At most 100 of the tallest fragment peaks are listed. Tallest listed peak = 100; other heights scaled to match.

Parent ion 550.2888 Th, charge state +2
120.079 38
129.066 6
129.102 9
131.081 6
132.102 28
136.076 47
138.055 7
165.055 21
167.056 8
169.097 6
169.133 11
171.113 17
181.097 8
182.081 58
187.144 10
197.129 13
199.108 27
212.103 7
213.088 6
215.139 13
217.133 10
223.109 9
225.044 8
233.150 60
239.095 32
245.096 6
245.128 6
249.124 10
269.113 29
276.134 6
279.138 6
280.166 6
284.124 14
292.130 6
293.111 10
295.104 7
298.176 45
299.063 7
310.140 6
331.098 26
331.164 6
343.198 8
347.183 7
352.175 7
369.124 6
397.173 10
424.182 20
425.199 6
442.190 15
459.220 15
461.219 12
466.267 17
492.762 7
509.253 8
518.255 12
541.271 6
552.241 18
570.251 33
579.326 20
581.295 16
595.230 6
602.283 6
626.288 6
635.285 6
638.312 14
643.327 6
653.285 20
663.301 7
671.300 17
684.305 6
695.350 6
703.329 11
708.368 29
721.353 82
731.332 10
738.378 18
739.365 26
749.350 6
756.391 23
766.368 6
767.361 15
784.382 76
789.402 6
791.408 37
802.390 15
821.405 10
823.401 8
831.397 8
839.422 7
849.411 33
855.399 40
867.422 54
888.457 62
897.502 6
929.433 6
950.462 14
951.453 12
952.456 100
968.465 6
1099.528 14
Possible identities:
  TPVPADGTQTL (98%)
Elemental formula: C47H78N12O18 | Explained intensity: 37% | Backbone bonds with an ion: 8 of 10 | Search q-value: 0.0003 | Order not fixed by the main ion series: T1-P2, P4-A5
Interpreted peaks: b8-H2O+ = 721.353; y8-H2O+ = 784.382; y2+ = 233.150; b9+ = 867.422; b3+ = 298.176; internal PADGTQ = 570.251; b9-H2O+ = 849.411; y1+ = 132.102; b2+ = 199.108; b8+ = 739.365; b5+ = 466.267; a2+ = 171.113; b6+ = 581.295; y8+ = 802.390; internal PADGT = 442.190; internal PAD = 284.124; b10-H2O+ = 950.462; b7+ = 638.312; y2-H2O+ = 215.139; b10-NH3+ = 951.453; y3-H2O+ = 343.198; b2-H2O+ = 181.097; a9+ = 839.422; b10+ = 968.465; b3-H2O+ = 280.166; internal TQT = 331.164

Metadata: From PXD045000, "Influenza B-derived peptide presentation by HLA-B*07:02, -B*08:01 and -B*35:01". The analysed material came from Homo sapiens. The sample: strain: C1R.B*35:01; material: B-lymphoblastoid cells; genotype: transfected with HLA-B*35:01; treatment: uninfected; extract: HLA class I peptides immunopurified with W6/32 antibody; fraction: pool 1. The experiment did not involve protease digestion of the sample. Which instrument? Q Exactive.